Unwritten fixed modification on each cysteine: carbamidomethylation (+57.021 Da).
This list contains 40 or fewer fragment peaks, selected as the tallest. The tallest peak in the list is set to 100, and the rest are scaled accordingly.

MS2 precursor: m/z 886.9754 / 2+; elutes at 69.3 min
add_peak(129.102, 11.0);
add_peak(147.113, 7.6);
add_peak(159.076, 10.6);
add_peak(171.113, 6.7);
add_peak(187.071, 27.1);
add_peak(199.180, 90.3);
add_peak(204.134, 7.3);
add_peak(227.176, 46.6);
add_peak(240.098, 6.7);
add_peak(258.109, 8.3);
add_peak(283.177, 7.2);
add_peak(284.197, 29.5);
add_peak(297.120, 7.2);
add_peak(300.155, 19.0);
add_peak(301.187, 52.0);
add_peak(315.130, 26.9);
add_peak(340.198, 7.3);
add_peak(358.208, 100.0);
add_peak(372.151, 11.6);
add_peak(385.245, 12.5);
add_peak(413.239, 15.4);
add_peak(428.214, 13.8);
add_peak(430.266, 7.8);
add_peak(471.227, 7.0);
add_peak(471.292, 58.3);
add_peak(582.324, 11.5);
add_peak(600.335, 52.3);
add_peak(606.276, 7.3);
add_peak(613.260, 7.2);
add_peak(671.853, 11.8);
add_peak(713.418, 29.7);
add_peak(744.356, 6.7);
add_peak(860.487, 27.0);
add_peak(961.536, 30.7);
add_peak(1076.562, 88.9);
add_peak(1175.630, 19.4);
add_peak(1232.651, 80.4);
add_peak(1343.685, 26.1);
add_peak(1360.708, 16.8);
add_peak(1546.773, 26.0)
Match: LLGEQGVDTFIELGPGK
Reliability: 99%
Molecular formula: C80H129N19O26 | Calculated mass: 1771.9356 Da | Mass error: +0.4 ppm | Matched intensity: 97% | Backbone bonds with an ion: 15 of 16 | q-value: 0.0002 | Observed mass: 1771.936 Da | Order not shown by the fragments: none
Fragment annotation: y1-18 at 129.102, y1 at 147.113, int(GE-28) at 159.076, int(LG) at 171.113, int(GE) at 187.071, a2 at 199.180, y2 at 204.134, b2 at 227.176, int(EQ-18) at 240.098, int(EQ) at 258.109, y3-18 at 283.177, b3 at 284.197, int(GEQ-18) at 297.120, int(LGE) at 300.155, y3 at 301.187, int(GEQ) at 315.130, y4-18 at 340.198, y4 at 358.208, int(GEQG) at 372.151, a4 at 385.245, b4 at 413.239, int(LGEQ) at 428.214, y5 at 471.292, y6-18 at 582.324, y6 at 600.335, y13-18^2 at 671.853, y7 at 713.418, y8 at 860.487, y9 at 961.536, y10 at 1076.562, y11 at 1175.630, y12 at 1232.651, y13-17 at 1343.685, y13 at 1360.708, y15 at 1546.773

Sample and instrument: The proteins underwent trypsin digestion. MS instrument: Orbitrap Exploris 480 | fragmentation: HCD.